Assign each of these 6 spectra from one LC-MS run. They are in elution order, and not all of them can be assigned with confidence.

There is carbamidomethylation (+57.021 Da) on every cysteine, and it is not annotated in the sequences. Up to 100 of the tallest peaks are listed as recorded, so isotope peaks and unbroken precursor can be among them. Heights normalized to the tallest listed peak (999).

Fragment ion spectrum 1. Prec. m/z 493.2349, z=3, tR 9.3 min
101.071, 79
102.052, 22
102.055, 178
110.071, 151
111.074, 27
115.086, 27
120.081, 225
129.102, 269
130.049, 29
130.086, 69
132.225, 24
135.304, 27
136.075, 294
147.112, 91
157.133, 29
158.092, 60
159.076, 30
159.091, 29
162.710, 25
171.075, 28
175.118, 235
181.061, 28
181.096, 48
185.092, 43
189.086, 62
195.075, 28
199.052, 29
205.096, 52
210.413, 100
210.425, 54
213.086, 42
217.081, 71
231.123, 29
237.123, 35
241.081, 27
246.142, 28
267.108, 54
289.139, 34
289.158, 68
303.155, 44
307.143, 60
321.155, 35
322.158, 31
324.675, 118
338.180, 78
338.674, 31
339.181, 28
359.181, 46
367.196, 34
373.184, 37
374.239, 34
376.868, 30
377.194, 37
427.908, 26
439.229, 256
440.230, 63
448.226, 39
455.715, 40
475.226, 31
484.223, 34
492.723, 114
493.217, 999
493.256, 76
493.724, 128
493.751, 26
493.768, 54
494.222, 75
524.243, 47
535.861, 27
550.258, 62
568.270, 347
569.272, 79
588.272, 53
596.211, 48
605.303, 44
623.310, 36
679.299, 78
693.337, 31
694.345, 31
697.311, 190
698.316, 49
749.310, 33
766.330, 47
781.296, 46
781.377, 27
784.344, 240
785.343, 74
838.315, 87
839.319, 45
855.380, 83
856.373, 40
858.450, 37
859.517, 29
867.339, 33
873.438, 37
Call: no reliable match

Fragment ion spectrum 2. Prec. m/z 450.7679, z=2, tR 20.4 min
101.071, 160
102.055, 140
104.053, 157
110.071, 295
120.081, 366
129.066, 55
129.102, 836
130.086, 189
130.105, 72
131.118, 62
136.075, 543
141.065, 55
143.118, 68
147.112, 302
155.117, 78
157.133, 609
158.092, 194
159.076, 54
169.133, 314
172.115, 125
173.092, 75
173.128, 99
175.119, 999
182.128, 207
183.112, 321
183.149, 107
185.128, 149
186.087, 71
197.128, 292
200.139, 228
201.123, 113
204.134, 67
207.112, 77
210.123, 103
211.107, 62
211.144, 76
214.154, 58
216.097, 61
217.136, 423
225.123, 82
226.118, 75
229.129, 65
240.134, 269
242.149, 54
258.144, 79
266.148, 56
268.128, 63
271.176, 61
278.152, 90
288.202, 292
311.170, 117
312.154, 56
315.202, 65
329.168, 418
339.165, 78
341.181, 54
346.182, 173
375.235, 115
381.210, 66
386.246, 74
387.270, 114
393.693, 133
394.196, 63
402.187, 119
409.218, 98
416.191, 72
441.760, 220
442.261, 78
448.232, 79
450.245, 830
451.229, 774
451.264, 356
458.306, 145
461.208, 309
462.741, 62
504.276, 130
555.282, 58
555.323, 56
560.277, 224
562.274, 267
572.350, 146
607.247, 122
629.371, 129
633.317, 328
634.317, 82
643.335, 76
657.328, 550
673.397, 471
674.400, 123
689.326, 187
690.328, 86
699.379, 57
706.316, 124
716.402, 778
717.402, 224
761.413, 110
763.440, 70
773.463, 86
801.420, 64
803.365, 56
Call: QVTNAVLR, probability 0.98
Annotated peaks: 175.12 y1, 288.20 y2, 387.27 y3, 458.31 y4, 572.35 y5, 673.40 y6, 158.09 y1-NH3, 271.18 y2-NH3, 555.32 y5-NH3, 210.12 b2-H2O, 211.11 b2-NH3, 311.17 b3-H2O, 312.15 b3-NH3, 101.07 a1, 200.14 a2, 441.76 prec-H2O²⁺, 442.26 prec-H2O²⁺ isotope, 674.40 y6 isotope

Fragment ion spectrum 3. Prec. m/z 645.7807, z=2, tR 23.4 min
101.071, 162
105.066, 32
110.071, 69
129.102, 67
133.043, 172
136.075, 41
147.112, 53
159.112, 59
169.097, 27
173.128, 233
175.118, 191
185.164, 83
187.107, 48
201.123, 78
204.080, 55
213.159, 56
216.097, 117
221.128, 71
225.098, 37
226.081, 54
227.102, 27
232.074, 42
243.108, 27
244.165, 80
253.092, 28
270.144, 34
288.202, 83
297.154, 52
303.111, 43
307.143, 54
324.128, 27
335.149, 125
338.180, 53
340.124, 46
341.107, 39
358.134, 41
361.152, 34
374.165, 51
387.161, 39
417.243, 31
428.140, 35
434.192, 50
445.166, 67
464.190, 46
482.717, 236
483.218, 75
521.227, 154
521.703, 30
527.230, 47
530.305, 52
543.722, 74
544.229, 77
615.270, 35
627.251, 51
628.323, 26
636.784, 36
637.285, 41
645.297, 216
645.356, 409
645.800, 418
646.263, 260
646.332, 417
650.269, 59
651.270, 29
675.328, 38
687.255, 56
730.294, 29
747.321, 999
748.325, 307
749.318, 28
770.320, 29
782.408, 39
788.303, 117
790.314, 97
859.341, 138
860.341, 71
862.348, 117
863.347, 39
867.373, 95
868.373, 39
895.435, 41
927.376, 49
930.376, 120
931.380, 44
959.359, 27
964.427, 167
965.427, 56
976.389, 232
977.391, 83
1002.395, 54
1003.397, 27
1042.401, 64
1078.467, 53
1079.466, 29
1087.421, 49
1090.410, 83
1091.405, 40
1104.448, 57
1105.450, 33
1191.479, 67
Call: NTNDVMNEEPK, probability 0.30
Annotated peaks: 147.11 y1, 244.17 y2, 747.32 y6, 374.17 y6²⁺, 216.10 b2, 445.17 b4, 544.23 b5, 129.10 y1-H2O, 428.14 b4-NH3, 636.78 prec-H2O²⁺, 637.29 prec-H2O²⁺ isotope, 748.33 y6 isotope

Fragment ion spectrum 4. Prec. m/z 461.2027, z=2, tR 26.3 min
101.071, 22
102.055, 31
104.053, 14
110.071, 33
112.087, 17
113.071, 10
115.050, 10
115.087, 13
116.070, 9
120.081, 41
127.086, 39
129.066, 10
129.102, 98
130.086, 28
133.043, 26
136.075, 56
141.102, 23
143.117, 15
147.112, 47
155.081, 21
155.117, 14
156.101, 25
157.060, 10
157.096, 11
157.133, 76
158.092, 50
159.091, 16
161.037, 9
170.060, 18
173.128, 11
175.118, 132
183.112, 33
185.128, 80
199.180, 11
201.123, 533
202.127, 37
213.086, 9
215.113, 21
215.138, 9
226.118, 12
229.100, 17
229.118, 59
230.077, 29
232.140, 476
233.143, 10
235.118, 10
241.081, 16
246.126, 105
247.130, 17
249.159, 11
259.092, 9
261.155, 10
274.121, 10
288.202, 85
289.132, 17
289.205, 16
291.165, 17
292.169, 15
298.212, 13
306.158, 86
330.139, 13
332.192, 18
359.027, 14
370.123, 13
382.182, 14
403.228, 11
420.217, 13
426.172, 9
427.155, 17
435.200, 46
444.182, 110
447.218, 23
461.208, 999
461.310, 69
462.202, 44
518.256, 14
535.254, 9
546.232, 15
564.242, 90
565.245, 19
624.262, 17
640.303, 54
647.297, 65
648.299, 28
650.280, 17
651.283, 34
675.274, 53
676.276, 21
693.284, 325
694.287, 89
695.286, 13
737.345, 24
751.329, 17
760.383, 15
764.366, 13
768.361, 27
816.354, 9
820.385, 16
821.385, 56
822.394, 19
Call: DIEEEMR, probability 0.90
Annotated peaks: 175.12 y1, 306.16 y2, 435.20 y3, 564.24 y4, 693.28 y5, 229.12 b2, 158.09 y1-NH3, 289.13 y2-NH3, 546.23 y4-H2O, 675.27 y5-H2O, 201.12 a2, 102.06 imm. E, 104.05 imm. M, 112.09 imm. R-NH3, 202.13 a2 isotope, 565.25 y4 isotope, 676.28 y5-H2O isotope, 694.29 y5 isotope, 695.29 y5 2nd isotope

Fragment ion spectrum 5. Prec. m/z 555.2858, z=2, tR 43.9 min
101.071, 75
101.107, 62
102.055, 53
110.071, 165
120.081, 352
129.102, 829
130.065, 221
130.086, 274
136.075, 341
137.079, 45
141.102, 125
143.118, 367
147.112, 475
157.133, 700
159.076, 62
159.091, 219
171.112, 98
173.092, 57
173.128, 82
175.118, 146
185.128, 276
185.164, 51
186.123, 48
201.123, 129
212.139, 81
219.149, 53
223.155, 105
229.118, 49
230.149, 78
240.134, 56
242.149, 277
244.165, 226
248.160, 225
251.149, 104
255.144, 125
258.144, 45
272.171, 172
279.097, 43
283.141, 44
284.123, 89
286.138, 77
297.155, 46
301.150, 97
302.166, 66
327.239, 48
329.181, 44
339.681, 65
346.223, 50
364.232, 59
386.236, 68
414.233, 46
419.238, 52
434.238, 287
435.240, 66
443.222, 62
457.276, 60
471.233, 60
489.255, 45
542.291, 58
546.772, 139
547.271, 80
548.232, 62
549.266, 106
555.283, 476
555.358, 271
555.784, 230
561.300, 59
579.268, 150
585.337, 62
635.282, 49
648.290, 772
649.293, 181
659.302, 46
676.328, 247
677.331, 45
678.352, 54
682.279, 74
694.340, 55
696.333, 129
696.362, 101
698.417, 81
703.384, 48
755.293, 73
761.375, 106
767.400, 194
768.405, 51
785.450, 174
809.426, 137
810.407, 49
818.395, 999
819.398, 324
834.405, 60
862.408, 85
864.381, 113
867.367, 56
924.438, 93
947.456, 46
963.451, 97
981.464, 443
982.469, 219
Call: TAAGIFECLK, probability 0.60
Annotated peaks: 147.11 y1, 549.27 y4, 696.33 y5, 809.43 y6, 173.09 b2, 301.15 b4, 414.23 b5, 561.30 b6, 963.45 b9, 129.10 y1-H2O, 130.09 y1-NH3, 283.14 b4-H2O, 386.24 a5, 546.77 prec-NH3²⁺, 555.28 prec²⁺, 101.11 imm. K, 102.06 imm. E, 120.08 imm. F, 547.27 prec-NH3²⁺ isotope, 555.78 prec²⁺ isotope

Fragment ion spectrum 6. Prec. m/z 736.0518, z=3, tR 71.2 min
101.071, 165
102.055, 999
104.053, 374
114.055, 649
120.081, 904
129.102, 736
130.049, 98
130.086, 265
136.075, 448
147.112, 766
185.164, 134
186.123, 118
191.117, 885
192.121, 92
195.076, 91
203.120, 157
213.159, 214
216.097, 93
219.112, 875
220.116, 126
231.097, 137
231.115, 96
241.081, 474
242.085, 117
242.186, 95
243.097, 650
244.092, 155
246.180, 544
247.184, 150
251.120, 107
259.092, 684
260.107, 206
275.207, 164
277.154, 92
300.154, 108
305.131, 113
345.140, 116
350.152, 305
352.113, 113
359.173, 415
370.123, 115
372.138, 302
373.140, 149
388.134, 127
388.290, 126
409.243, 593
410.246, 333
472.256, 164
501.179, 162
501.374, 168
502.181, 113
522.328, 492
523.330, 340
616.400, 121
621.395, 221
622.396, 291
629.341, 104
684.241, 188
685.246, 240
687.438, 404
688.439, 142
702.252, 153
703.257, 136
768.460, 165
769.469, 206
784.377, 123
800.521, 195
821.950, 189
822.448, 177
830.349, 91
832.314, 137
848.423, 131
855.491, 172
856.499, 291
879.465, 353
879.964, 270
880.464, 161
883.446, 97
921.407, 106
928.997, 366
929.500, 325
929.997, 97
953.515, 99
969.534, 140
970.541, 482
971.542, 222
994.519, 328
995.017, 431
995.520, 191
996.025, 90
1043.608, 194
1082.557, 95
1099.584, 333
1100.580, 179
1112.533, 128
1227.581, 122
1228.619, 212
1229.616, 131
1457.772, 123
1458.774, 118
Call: no reliable match

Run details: The sample was prepared from Actinia fragacea. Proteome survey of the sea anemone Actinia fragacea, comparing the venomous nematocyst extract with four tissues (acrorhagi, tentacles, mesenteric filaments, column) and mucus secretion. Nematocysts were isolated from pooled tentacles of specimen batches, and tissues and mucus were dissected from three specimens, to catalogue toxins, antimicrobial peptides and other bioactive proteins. Sample conditions: material: nematocysts; extract: SDT buffer protein extract, trypsin digest. The digesting enzyme was trypsin. Data were collected on Q Exactive HF.